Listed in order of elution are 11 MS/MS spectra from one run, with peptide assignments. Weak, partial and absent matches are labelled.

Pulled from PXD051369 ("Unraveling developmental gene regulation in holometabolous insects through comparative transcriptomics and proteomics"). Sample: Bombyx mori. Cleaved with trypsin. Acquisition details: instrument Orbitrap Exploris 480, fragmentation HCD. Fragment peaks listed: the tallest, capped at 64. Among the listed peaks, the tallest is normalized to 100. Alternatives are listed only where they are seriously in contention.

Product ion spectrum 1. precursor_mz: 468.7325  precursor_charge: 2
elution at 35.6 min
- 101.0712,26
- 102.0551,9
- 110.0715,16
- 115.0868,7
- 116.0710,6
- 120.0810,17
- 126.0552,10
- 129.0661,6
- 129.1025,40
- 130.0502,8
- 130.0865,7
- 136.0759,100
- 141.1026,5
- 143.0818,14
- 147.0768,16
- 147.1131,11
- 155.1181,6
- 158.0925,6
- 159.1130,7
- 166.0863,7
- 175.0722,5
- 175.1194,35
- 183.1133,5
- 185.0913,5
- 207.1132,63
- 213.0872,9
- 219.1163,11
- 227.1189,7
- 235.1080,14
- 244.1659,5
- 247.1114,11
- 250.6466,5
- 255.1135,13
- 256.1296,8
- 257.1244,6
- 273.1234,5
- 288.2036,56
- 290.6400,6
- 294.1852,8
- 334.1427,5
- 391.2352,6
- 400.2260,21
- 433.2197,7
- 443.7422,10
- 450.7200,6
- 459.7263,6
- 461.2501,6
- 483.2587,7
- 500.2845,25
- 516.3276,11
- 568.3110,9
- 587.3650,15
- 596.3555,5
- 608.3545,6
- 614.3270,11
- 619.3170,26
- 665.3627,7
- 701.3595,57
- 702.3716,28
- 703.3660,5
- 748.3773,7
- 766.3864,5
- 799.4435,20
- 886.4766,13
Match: AYSNPDLR isolated at M+1
Confidence in the match: near certain
Ion assignments:
136.0759 → Y immonium
158.0925 → y1-NH3
175.1194 → y1
185.0913 → internal PD-CO
207.1132 → a2
213.0872 → internal PD
235.1080 → b2
250.6466 → y4^2
288.2036 → y2
483.2587 → y4-NH3
500.2845 → y4
614.3270 → y5
701.3595 → y6

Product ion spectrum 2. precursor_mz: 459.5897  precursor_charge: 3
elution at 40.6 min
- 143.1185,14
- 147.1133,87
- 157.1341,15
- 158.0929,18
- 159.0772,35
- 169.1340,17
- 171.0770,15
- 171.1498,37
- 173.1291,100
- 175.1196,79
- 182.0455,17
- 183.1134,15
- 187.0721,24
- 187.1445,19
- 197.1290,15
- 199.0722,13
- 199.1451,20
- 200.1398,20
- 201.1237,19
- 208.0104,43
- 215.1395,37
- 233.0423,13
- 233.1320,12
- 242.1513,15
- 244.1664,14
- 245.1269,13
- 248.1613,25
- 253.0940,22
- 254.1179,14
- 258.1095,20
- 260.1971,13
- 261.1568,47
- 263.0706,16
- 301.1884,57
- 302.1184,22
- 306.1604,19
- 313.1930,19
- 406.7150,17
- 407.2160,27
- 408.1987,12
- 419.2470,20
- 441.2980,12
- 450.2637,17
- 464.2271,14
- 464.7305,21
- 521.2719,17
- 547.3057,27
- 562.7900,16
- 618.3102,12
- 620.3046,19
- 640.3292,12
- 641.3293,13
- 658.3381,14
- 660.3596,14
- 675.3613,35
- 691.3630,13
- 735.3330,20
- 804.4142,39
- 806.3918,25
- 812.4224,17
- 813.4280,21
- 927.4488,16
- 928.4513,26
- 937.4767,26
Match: no reliable match

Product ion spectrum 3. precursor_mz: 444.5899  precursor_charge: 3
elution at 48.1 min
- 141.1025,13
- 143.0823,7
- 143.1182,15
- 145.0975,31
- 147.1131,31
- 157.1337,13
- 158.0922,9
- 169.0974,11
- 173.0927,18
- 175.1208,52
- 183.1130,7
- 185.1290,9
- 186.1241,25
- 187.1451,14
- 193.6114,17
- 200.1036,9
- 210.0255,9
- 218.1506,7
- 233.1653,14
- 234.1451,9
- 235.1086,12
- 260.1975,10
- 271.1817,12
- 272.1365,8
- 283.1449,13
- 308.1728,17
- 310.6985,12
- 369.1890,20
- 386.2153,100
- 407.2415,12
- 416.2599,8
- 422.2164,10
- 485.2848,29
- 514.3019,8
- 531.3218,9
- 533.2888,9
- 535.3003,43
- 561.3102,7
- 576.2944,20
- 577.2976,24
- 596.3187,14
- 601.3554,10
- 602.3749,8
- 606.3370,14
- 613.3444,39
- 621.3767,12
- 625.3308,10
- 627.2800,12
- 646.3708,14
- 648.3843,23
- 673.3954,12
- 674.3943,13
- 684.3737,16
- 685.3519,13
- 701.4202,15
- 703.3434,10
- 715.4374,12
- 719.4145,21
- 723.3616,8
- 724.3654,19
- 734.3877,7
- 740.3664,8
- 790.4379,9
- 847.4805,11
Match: IGHVQIAQVPNR
Confidence in the match: near certain
Ion assignments:
143.1182 → a2
157.1337 → internal IA-CO
158.0922 → y1-NH3
175.1208 → y1
185.1290 → internal IA
193.6114 → y3^2
200.1036 → internal AQ
272.1365 → y2-NH3
308.1728 → b3
369.1890 → y3-NH3
386.2153 → y3
407.2415 → b4
422.2164 → internal GHVQ
485.2848 → y4
535.3003 → b5
596.3187 → y5-NH3
613.3444 → y5
648.3843 → b6
684.3737 → y6
847.4805 → b8

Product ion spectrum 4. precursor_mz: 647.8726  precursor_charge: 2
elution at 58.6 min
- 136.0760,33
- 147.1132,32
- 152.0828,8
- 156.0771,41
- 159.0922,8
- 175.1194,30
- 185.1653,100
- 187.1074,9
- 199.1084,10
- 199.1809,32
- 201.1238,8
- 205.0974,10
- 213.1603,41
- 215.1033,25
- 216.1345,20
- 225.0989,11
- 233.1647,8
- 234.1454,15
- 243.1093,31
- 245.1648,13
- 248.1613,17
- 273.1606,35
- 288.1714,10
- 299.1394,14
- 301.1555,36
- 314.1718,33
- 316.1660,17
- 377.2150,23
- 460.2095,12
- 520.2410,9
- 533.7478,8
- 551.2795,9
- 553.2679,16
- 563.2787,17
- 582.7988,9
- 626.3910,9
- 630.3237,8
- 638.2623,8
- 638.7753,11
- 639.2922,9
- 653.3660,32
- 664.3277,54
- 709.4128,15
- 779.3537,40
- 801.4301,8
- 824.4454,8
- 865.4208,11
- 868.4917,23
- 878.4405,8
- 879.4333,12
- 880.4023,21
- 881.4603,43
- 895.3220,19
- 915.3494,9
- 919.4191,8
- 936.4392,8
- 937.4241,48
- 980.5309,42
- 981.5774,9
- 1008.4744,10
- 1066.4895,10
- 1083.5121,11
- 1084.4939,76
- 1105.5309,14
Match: VDVISKPTLVSH
Confidence in the match: near certain
Ion assignments:
156.0771 → y1
187.1074 → a2
215.1033 → b2
225.0989 → y2-H2O
243.1093 → y2
314.1718 → b3
653.3660 → y6
868.4917 → y8
981.5774 → y9

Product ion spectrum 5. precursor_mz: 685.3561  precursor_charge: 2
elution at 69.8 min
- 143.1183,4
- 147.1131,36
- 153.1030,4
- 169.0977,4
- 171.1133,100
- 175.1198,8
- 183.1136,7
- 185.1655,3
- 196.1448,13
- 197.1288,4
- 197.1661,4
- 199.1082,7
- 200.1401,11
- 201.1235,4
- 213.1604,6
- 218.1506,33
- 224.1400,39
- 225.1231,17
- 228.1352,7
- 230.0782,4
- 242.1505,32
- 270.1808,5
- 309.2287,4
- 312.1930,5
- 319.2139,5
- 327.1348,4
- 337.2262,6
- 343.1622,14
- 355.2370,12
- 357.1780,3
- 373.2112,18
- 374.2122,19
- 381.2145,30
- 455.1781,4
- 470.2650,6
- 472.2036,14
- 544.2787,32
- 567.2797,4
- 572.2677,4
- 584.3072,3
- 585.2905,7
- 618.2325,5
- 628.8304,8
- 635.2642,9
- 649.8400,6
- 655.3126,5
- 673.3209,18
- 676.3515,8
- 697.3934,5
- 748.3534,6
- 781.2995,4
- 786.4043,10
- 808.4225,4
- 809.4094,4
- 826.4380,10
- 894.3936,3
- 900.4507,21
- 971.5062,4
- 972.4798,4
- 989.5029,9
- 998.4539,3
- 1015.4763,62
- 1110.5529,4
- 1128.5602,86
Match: (ac)-AKIDNLEYYAK
Confidence in the match: very likely
Ion assignments:
147.1131 → y1
200.1401 → y2-H2O
201.1235 → y2-NH3
218.1506 → y2
224.1400 → b2-H2O
225.1231 → b2-NH3
228.1352 → internal NL
230.0782 → internal DN
242.1505 → b2
327.1348 → internal YY
337.2262 → b3-H2O
343.1622 → internal IDN
355.2370 → b3
357.1780 → internal NLE
381.2145 → y3
470.2650 → b4
472.2036 → internal DNLE
544.2787 → y4
567.2797 → b5-NH3
584.3072 → b5
628.8304 → y10^2
655.3126 → y5-H2O
673.3209 → y5
676.3515 → parent-H2O^2
697.3934 → b6
786.4043 → y6
808.4225 → b7-H2O
809.4094 → b7-NH3
826.4380 → b7
900.4507 → y7
972.4798 → b8-NH3
989.5029 → b8
998.4539 → y8-NH3
1015.4763 → y8
1110.5529 → y9-H2O
1128.5602 → y9

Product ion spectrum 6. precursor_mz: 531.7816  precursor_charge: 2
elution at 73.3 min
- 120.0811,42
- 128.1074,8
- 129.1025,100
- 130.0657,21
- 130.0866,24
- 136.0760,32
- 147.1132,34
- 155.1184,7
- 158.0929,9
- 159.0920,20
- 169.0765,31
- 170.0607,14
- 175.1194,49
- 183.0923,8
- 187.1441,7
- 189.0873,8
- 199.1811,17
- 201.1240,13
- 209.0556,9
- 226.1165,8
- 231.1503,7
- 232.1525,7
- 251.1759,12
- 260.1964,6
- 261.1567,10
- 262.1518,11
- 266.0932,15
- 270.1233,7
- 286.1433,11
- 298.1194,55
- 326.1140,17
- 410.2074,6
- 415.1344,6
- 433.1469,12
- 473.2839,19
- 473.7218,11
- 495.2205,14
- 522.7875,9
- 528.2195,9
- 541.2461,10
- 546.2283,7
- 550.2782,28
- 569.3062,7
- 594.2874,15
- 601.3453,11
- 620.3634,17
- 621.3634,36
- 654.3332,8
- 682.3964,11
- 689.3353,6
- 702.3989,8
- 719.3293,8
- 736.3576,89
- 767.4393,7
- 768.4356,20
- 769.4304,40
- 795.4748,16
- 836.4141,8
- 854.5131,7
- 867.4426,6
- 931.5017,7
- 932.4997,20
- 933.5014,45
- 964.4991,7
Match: EGHSLLSGIK with a sodium ion in place of a proton (+21.982 Da); the site is not settled
Confidence in the match: toss-up
Ion assignments:
129.1025 → y1-H2O
130.0866 → y1-NH3
147.1132 → y1
209.0556 → b2
260.1964 → y2
415.1344 → b4-H2O
433.1469 → b4
528.2195 → b5-H2O
546.2283 → b5
854.5131 → y8

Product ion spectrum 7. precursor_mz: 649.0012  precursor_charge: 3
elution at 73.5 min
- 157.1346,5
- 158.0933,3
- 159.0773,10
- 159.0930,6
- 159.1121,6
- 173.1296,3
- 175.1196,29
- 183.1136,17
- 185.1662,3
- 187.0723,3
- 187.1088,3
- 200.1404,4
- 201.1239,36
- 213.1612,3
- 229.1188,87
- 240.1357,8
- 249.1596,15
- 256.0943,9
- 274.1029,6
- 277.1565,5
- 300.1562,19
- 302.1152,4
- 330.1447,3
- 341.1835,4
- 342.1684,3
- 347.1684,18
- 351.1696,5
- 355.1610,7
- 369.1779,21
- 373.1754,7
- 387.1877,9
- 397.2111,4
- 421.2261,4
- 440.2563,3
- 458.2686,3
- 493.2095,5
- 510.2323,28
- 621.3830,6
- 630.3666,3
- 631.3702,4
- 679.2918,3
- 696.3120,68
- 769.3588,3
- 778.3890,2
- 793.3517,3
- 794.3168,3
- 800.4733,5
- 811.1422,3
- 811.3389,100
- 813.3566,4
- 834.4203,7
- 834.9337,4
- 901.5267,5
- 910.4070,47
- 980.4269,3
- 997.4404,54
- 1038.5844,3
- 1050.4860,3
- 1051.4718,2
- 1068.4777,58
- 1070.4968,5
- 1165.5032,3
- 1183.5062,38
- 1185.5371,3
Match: YILADDSQHTGLVINER isolated at M+1
Confidence in the match: likely
Ion assignments:
158.0933 → y1-NH3
175.1196 → y1
249.1596 → a2
277.1565 → b2
630.3666 → y5
631.3702 → y5 isotope
769.3588 → y14-NH3^2
800.4733 → y7
834.4203 → y15^2
901.5267 → y8
1038.5844 → y9

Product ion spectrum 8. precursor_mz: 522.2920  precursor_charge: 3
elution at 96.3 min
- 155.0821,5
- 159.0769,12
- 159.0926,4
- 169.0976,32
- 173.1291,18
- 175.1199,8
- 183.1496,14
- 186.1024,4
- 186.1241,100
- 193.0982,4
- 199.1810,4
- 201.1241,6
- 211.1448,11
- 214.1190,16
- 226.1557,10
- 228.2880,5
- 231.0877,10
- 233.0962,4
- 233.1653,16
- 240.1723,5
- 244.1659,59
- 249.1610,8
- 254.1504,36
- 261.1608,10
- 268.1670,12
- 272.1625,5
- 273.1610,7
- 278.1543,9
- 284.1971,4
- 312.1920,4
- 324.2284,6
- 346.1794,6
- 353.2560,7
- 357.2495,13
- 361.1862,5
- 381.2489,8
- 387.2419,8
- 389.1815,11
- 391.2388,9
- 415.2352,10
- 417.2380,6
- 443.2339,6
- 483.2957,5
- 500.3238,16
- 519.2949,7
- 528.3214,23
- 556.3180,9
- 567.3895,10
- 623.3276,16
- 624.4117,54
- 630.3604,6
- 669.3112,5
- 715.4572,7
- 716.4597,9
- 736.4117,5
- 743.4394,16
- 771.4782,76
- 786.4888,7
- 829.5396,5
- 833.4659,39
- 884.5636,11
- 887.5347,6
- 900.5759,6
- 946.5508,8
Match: NVGYK(cam)IPLTMLMK
Confidence in the match: likely
Ion assignments:
186.1241 → a2
214.1190 → b2
278.1543 → y2
312.1920 → internal PLT
324.2284 → internal IPL
346.1794 → internal LTM
391.2388 → y3
415.2352 → b7^2
417.2380 → y7^2
443.2339 → internal PLTM
519.2949 → internal GYK(cam)I
556.3180 → internal PLTML
623.3276 → y5
736.4117 → y6
833.4659 → y7
946.5508 → y8

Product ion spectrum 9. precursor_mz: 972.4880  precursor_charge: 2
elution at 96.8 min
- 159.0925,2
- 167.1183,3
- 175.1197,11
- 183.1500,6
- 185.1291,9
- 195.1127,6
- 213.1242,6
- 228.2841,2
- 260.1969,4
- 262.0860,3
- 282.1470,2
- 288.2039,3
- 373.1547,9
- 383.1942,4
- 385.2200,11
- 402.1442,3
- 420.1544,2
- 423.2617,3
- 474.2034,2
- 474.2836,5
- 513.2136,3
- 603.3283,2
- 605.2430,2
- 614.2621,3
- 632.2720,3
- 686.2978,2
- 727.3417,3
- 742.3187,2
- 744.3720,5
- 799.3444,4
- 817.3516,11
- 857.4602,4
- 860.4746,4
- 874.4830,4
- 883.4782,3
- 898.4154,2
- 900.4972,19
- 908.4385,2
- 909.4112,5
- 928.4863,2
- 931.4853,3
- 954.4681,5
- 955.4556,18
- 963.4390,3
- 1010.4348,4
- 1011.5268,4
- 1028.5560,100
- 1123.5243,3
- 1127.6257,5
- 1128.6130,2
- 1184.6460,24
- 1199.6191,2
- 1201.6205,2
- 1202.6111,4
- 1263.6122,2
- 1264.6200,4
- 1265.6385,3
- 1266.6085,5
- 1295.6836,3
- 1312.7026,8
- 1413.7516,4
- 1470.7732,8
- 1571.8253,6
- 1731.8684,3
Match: (ac)-AVC(cam)TGTQGVPAGSIEWIR
Confidence in the match: likely
Ion assignments:
159.0925 → W immonium
175.1197 → y1
185.1291 → a2
195.1127 → b2-H2O
213.1242 → b2
262.0860 → internal C(cam)T
288.2039 → y2
373.1547 → b3
420.1544 → internal C(cam)TGT
474.2034 → b4
474.2836 → y3
513.2136 → b5-H2O
603.3283 → y4
614.2621 → b6-H2O
632.2720 → b6
742.3187 → b7-H2O
799.3444 → b8-H2O
817.3516 → b8
898.4154 → b9-H2O
1011.5268 → y9-NH3
1028.5560 → y9
1123.5243 → b12-H2O
1127.6257 → y10
1184.6460 → y11
1295.6836 → y12-NH3
1312.7026 → y12
1413.7516 → y13
1470.7732 → y14
1571.8253 → y15
1731.8684 → y16

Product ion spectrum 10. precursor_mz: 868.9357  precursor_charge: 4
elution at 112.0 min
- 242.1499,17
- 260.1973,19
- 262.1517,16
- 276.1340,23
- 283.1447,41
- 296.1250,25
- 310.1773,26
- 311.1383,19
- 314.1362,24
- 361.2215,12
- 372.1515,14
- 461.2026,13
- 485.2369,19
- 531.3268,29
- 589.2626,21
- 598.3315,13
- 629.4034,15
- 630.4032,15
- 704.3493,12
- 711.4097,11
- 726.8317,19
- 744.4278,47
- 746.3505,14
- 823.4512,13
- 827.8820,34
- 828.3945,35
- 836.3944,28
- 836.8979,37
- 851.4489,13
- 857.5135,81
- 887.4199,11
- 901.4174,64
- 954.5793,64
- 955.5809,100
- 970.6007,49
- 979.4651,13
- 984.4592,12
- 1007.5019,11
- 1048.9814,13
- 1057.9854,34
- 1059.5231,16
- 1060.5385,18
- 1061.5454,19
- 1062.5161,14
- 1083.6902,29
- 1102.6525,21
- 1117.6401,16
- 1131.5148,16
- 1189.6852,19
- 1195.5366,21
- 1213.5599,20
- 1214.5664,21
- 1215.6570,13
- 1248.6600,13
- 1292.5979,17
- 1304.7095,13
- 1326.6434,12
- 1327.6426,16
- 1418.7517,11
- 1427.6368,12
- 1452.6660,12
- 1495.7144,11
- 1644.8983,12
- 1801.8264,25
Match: LW(diox)HEGHKDIVEDYFPSEFQLILDQQIIK
Confidence in the match: long shot
Ion assignments:
260.1973 → y2
296.1250 → internal PSE-H2O
314.1362 → internal PSE
372.1515 → internal DQQ
461.2026 → internal FPSE
485.2369 → internal LDQQ
589.2626 → internal PSEFQ
629.4034 → y5
744.4278 → y6
746.3505 → b12^2
827.8820 → b13^2
857.5135 → y7
901.4174 → b14^2
970.6007 → y8
984.4592 → b16-H2O^2
1048.9814 → b17-H2O^2
1057.9854 → b17^2
1083.6902 → y9
1131.5148 → b18^2
1195.5366 → b19^2
1801.8264 → b14

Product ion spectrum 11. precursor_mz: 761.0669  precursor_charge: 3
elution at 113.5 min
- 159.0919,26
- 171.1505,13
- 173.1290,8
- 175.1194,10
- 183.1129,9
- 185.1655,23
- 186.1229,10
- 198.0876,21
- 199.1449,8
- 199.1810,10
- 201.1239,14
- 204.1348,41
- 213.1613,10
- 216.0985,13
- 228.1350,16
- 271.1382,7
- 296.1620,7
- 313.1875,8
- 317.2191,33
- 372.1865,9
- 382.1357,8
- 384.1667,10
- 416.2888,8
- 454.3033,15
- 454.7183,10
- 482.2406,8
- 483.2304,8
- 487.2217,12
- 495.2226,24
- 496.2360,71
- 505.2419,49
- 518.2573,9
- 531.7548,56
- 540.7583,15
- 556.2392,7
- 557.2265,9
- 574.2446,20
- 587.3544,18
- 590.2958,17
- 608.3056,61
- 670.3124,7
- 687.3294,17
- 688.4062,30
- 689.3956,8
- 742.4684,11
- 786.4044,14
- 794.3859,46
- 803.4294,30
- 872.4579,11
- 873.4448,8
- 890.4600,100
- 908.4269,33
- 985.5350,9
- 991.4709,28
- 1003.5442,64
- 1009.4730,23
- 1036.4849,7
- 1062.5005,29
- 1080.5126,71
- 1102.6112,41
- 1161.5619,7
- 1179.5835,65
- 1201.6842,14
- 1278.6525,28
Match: no peptide assigned